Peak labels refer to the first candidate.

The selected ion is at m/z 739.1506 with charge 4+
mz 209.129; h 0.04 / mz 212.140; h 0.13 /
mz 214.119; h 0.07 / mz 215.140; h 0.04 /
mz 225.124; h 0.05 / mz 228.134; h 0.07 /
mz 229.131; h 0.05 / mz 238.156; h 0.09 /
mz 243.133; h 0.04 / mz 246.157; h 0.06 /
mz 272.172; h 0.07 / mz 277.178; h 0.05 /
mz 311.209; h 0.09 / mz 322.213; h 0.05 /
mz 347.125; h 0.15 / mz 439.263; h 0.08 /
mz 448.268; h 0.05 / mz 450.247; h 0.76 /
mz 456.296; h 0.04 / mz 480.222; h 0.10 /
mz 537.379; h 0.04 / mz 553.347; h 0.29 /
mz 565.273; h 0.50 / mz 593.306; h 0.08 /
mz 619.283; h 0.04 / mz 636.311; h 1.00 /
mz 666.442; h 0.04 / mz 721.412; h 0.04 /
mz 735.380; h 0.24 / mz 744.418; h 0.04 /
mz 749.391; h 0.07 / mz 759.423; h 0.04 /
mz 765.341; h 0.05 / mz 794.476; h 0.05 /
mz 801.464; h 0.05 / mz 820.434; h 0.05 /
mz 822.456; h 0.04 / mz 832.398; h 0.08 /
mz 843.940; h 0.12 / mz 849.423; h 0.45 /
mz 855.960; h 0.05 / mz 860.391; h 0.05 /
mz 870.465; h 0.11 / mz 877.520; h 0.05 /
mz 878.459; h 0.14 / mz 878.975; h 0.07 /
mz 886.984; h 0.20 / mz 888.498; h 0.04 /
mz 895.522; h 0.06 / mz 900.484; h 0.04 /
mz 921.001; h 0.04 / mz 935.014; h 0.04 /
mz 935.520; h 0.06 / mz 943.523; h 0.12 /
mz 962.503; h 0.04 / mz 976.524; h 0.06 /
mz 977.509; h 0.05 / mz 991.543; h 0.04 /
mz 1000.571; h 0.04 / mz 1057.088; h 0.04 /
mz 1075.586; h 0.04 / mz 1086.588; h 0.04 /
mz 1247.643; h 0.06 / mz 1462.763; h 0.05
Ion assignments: 246.157 = y2, 450.247 = y4, 565.273 = y5, 636.311 = y6, 735.380 = y7, 849.423 = y8, 962.503 = y9, 1075.586 = y10, 1247.643 = y12, 749.391 = y14²⁺, 855.960 = y17²⁺, 900.484 = b7, 229.131 = y2-NH3, 619.283 = y6-NH3, 832.398 = y8-NH3, 214.119 = int(NV), 215.140 = int(TL), 225.124 = int(LE-H2O), 228.134 = int(IN), 243.133 = int(LE)
Peptide: [+42.0106]-M[+15.9949]KVILQETLEGVGHLGDLINVADGFAR (confidence 0.85)
Modified residues: acetylation on the N-terminus and oxidation on M1
Elemental formula: C130H213N35O41S
Theoretical neutral mass: 2952.5379 Da
Backbone bonds with an ion: 12 of 26
From protein: Large ribosomal subunit protein bL9 (rplI, A0A0K2G6G8)
Protein positions: 1-27
Taxon: Nitrospira moscoviensis
Measured neutral mass: 2952.573 Da

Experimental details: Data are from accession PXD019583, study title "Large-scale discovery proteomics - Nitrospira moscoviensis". The biological source of the sample is Nitrospira moscoviensis. Experimental condition: strain: M-1; genome: NZ_CP011801.1; material: cells; medium: NOB mineral salts medium with nitrite; setting: membrane bioreactor, steady state; extract: membrane protein fraction (DDM solubilised). Digest: trypsin. What were the spectra measured on? Q Exactive.